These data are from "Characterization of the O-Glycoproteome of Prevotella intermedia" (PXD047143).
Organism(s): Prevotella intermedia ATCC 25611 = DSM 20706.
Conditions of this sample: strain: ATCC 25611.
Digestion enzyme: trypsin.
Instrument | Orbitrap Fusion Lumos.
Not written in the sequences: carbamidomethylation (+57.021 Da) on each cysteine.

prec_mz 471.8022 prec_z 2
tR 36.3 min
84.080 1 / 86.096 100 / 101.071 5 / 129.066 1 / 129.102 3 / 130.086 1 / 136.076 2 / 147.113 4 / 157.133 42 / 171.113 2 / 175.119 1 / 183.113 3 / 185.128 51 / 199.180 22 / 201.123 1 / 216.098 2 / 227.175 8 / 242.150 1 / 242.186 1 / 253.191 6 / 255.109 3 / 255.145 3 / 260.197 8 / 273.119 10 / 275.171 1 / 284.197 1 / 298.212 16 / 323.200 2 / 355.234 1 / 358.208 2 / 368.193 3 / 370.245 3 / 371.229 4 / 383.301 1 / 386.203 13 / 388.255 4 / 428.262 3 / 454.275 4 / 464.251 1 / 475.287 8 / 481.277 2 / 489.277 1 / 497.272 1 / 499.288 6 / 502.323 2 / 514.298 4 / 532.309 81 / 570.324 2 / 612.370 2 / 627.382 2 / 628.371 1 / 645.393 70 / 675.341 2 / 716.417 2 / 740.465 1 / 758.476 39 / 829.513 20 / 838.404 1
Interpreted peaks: 147.113 = y1, 260.197 = y2, 388.255 = y3, 475.287 = y4, 532.309 = y5, 645.393 = y6, 323.200 = y6 2+, 758.476 = y7, 829.513 = y8, 185.128 = b2, 298.212 = b3, 129.102 = y1-H2O, 130.086 = y1-NH3, 242.186 = y2-H2O, 370.245 = y3-H2O, 371.229 = y3-NH3, 514.298 = y5-H2O, 627.382 = y6-H2O, 628.371 = y6-NH3, 740.465 = y7-H2O, 157.133 = a2, 171.113 = int(IG), 199.180 = int(II-CO), 216.098 = int(SQ), 227.175 = int(II), 242.150 = int(QL), 255.109 = int(GSQ-H2O), 273.119 = int(GSQ), 284.197 = int(IIG), 355.234 = int(AIIG), 386.203 = int(IGSQ), 84.080 = immonium K-NH3, 86.096 = immonium L/I, 101.071 = immonium Q
Hits:
  LAIIGSQLK, 0.99
Calculated mass: 941.5910 Da
Precursor error: -1.2 ppm
Bonds covered: 8 of 8
Neutral mass: 941.590 Da
Order taken from the database: none